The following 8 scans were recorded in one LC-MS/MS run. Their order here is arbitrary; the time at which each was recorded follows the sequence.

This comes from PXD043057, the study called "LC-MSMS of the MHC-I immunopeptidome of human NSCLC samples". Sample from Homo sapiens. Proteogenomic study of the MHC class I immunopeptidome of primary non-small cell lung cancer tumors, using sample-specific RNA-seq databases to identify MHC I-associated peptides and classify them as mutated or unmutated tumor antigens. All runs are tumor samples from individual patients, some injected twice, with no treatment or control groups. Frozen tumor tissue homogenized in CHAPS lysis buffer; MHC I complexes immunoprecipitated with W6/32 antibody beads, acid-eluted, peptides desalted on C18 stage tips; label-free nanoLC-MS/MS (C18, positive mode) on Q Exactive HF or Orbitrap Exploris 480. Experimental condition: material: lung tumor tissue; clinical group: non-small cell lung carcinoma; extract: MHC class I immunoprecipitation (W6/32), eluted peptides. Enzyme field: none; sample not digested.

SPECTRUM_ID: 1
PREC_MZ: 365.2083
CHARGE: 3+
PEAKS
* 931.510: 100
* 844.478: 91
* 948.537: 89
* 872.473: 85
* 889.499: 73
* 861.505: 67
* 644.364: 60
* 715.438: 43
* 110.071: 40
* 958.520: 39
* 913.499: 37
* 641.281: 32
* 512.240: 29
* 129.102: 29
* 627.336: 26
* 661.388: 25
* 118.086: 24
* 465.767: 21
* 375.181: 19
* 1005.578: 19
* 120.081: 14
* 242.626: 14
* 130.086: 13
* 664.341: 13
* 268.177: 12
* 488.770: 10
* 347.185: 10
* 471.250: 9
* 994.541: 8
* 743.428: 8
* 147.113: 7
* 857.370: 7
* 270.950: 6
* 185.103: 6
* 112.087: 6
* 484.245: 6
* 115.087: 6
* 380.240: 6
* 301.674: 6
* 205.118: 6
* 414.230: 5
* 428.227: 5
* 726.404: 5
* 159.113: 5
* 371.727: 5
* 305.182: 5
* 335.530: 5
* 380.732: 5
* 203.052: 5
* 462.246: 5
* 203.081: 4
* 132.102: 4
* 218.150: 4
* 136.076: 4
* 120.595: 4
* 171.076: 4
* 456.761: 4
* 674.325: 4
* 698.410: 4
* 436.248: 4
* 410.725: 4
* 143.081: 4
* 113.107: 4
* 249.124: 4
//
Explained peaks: y_1+ +V = 118.086, y_2+ +S = 205.118, b_5+ = 661.388, b_6++ +V = 380.732, b_7+ +E = 889.499, b_8++ +S = 488.770, b_2-NH3+ = 268.177, b_5-NH3+ = 644.364, b_6-NH3+ = 743.428, b_6-H2O++ = 371.727, b_7-NH3+ = 872.473, b_7-H2O++ = 436.248, b_8-H2O+ = 958.520, a_7+ = 861.505, immonium R-NH3 = 112.087, immonium Y = 136.076
Hits:
* KRYGRVESV: 99%
Probably mixed in: RSMHEFSAK, charge 3, m/z 364.85; its peaks: y_1+ = 147.113, y_2+ = 218.150, y_3+ = 305.182, b_3+ = 375.181, b_4+ = 512.240, b_5+ = 641.281
RT: 18.0 min

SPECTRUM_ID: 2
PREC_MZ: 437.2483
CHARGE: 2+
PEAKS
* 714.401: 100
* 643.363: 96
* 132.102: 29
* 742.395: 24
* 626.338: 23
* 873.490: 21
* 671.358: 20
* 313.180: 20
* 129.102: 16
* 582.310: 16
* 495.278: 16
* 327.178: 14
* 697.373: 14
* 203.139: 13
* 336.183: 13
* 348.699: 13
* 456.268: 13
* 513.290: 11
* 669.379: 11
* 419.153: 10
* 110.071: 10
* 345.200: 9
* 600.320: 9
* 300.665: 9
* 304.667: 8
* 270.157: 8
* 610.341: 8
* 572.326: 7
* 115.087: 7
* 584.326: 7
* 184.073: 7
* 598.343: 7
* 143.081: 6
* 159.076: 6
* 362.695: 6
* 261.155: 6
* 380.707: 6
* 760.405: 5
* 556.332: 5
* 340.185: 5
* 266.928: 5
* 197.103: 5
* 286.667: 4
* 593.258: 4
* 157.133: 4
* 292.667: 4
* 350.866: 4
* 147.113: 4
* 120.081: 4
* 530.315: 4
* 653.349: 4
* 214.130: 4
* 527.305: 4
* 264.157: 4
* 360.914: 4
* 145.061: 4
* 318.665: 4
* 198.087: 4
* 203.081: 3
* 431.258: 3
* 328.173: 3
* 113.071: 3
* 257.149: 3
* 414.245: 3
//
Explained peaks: y_1+ +L = 132.102, y_2+ +A = 203.139, b_2+ +GR = 214.130, b_3+ +N = 328.173, b_4+ +K = 456.268, b_5+ +G = 513.290, b_5++ = 257.149, b_6+ +S = 600.320, b_6++ = 300.665, b_7+ +A = 671.358, b_7++ = 336.183, b_8+ +A = 742.395, b_2-NH3+ = 197.103, b_5-H2O+ = 495.278, b_6-H2O+ = 582.310, b_7-H2O+ = 653.349, b_7-H2O++ = 327.178, b_8-H2O++ = 362.695, a_6+ = 572.326, a_7+ = 643.363, a_8+ = 714.401, p+ = 873.490
Hits:
* GRNKGSAAL: 99%
RT: 16.3 min

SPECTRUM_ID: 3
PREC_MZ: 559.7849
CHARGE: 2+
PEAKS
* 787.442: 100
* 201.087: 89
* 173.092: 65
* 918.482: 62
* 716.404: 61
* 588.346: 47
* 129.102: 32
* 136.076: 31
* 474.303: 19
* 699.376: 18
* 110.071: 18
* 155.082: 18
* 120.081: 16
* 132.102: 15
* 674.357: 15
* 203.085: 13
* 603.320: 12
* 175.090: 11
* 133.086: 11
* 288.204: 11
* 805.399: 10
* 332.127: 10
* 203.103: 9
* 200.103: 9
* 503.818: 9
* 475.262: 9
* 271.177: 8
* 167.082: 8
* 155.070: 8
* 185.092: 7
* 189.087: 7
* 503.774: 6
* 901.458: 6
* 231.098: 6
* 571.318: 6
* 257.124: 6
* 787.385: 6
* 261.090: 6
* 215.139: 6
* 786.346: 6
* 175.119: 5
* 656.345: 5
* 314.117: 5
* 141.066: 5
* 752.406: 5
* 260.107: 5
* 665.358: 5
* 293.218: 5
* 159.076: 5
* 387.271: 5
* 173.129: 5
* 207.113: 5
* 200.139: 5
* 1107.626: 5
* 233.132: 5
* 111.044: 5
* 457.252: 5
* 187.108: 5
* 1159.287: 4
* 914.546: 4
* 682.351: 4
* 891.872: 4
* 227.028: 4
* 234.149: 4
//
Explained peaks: y_1+ +L = 132.102, y_2+ +R = 288.204, y_3+ +V = 387.271, y_4+ +S = 474.303, y_5+ +N = 588.346, y_6+ +Q = 716.404, y_7+ +A = 787.442, y_8+ +M = 918.482, b_2+ +AE = 201.087, b_3+ +M = 332.127, y_2-NH3+ = 271.177, y_5-NH3+ = 571.318, y_6-NH3+ = 699.376, y_8-NH3+ = 901.458, b_3-H2O+ = 314.117, a_2+ = 173.092, int. MA-CO = 175.090, int. SV = 187.108, int. AQ = 200.103, int. MA = 203.085, int. EM = 261.090, int. NSVR = 457.252
Hits:
* AEMAQNSVRL: 99%
RT: 39.0 min

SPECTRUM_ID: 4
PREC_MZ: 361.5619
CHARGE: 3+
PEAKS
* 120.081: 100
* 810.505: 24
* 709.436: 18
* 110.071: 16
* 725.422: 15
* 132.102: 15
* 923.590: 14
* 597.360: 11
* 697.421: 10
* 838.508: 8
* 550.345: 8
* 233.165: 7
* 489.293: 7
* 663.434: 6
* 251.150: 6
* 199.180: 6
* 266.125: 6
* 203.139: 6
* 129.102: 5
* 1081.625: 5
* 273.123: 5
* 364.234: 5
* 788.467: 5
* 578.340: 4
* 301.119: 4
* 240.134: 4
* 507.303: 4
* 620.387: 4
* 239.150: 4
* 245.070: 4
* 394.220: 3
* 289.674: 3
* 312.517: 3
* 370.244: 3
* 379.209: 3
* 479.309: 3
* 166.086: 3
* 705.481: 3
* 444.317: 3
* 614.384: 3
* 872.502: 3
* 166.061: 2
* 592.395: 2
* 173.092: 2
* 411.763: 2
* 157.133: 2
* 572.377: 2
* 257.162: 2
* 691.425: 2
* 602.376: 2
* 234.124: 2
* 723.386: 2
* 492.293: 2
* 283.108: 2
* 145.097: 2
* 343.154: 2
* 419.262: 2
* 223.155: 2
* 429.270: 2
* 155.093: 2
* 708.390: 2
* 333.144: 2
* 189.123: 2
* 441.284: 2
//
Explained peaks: y_1+ +L = 132.102, y_2+ +A = 203.139, y_4+ +KI = 444.317, y_5+ +Q = 572.377, y_6+ +H = 709.436, y_7++ +L = 411.763, a_2+ = 233.165, int. LH-CO = 223.155, int. LH = 251.150, int. QK = 257.162, int. HQ = 266.125, int. LLH = 364.234, int. QKI = 370.244, int. LHQ = 379.209, int. HQK = 394.220, int. QKIA = 441.284, int. LLHQ = 492.293, int. LHQK = 507.303, immonium H = 110.071, immonium F = 120.081
Hits:
* FLLHQKIAL: 99%
RT: 55.5 min

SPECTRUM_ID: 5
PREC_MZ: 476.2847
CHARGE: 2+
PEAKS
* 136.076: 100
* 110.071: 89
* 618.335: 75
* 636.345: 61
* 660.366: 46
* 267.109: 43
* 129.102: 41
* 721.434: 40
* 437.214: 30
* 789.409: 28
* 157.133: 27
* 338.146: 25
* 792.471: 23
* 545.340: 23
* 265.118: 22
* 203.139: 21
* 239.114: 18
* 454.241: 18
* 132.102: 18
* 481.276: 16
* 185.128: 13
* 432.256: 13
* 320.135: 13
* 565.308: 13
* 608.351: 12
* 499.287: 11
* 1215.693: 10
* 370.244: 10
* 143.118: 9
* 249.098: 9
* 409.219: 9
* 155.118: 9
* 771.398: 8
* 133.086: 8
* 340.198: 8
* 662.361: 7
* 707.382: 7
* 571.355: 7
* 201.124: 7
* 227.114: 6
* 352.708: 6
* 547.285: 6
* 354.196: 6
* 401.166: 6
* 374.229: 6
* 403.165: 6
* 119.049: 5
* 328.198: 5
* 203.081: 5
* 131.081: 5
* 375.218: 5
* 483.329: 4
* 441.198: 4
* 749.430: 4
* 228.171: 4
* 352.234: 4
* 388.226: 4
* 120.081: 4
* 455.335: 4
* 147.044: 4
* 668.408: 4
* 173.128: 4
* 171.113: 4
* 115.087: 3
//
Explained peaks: y_1+ +L = 132.102, y_2+ +A = 203.139, b_2+ +HE = 267.109, b_3+ +A = 338.146, b_4+ +V = 437.214, b_5+ +K = 565.308, b_6+ +A = 636.345, b_7+ +I = 749.430, b_7++ = 375.218, y_2-H2O+ = 185.128, b_2-H2O+ = 249.098, b_3-H2O+ = 320.135, b_6-H2O+ = 618.335, a_2+ = 239.114, a_4+ = 409.219, a_6+ = 608.351, a_7+ = 721.434, int. AVKA = 370.244, immonium H = 110.071
Hits:
* HEAVKAIAL: 99%
RT: 39.5 min

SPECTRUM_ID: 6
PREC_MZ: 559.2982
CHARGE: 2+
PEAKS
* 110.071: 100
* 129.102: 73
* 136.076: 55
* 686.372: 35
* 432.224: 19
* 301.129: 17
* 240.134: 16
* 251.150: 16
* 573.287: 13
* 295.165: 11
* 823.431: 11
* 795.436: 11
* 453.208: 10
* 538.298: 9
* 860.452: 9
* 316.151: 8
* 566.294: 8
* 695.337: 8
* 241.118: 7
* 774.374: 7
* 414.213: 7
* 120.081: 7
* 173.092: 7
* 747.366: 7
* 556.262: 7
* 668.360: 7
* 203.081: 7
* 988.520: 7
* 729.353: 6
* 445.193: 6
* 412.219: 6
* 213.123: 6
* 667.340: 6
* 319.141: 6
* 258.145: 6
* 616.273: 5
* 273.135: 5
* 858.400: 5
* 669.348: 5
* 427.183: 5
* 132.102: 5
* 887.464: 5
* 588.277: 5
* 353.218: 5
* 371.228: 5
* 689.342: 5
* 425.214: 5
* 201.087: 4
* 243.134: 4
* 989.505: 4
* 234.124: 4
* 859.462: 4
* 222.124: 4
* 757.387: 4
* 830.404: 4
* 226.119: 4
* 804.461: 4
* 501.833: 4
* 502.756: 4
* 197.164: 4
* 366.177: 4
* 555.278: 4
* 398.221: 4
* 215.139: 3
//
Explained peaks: y_1+ +L = 132.102, y_2+ +Y = 295.165, y_3+ +H = 432.224, y_6+ +SDL = 747.366, y_7+ +I = 860.452, b_2+ +KE = 258.145, b_3+ +I = 371.228, b_5+ +SD = 573.287, b_6+ +L = 686.372, b_7+ +H = 823.431, b_7++ = 412.219, y_3-H2O+ = 414.213, y_6-H2O+ = 729.353, b_2-H2O+ = 240.134, b_2-NH3+ = 241.118, b_3-H2O+ = 353.218, b_5-H2O+ = 555.278, b_5-NH3+ = 556.262, b_6-H2O+ = 668.360, b_6-NH3+ = 669.348, a_7+ = 795.436, int. EI-CO = 215.139, int. EI = 243.134, int. LH = 251.150, int. HY-CO = 273.135, int. HY = 301.129, int. ISD = 316.151, int. DLH = 366.177, int. EISD = 445.193, int. SDLH = 453.208, immonium H = 110.071, immonium Y = 136.076
Hits:
* KEISDLHYL: 99%
RT: 46.9 min

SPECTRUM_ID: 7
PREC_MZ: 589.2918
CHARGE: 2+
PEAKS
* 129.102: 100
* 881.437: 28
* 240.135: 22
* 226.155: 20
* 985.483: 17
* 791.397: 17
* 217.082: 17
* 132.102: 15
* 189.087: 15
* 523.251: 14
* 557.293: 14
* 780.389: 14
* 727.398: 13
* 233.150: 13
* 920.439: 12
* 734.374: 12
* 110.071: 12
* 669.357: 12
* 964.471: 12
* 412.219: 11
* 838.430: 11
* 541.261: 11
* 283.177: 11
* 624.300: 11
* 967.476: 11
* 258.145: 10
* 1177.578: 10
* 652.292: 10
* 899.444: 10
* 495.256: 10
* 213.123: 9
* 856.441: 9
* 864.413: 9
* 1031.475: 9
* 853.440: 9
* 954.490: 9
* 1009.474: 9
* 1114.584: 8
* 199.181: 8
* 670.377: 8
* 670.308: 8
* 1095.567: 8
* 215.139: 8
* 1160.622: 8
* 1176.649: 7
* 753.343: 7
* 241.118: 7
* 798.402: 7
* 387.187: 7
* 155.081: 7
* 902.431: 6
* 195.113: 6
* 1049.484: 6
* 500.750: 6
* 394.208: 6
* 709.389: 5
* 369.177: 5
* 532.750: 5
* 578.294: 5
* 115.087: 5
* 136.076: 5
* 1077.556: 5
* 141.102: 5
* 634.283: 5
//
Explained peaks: y_1+ +L = 132.102, y_2+ +T = 233.150, y_6+ = 734.374, y_7+ +G = 791.397, y_8+ +E = 920.439, y_9+ +E = 1049.484, b_2+ +KE = 258.145, b_3+ +E = 387.187, b_5+ +GP = 541.261, b_6+ +K = 669.357, b_7+ +E = 798.402, y_2-H2O+ = 215.139, y_6-CH4SO+ = 670.377, y_7-CH4SO+ = 727.398, y_8-CH4SO+ = 856.441, y_8-H2O+ = 902.431, y_9-CH4SO+ = 985.483, y_9-H2O+ = 1031.475, b_2-H2O+ = 240.135, b_2-NH3+ = 241.118, b_3-H2O+ = 369.177, b_5-H2O+ = 523.251, b_7-H2O+ = 780.389, b_8-CH4SO+ = 881.437, p-CH4SO++ = 557.293, p+ = 1177.578, int. GPK = 283.177, int. EGPK = 412.219
Hits:
* KEEGPKEM(+15.99)TL: 99%
RT: 21.3 min

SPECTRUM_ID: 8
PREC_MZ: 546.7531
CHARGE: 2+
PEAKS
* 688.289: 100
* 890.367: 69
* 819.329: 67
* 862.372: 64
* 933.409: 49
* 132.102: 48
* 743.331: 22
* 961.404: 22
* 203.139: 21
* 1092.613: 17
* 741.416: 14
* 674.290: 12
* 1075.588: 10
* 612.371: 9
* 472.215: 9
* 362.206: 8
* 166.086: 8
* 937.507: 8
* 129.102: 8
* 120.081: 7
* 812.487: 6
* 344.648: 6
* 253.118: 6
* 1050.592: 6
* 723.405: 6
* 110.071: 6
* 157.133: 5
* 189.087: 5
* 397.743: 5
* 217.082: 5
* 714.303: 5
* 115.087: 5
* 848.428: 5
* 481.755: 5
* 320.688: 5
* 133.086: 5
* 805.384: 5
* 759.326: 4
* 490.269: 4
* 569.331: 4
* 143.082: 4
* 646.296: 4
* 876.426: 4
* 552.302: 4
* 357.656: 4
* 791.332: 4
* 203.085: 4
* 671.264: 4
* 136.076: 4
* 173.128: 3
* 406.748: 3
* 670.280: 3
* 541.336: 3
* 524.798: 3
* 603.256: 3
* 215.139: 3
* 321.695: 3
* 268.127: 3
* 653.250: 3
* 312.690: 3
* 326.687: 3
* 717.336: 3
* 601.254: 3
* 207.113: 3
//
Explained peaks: y_1+ +L = 132.102, y_2+ +A = 203.139, y_7+ = 805.384, y_8+ +A = 876.426, b_2+ +SE = 217.082, b_6+ = 688.289, b_6++ = 344.648, b_7+ +M = 819.329, b_8+ +A = 890.367, b_9+ +A = 961.404, b_6-H2O+ = 670.280, b_6-NH3+ = 671.264, a_2+ = 189.087, a_7+ = 791.332, a_8+ = 862.372, a_9+ = 933.409, int. AA-CO = 115.087, int. AA = 143.082, int. MA = 203.085, int. ARED = 472.215
Hits:
* SEAREDMAAL: 99%
RT: 37.3 min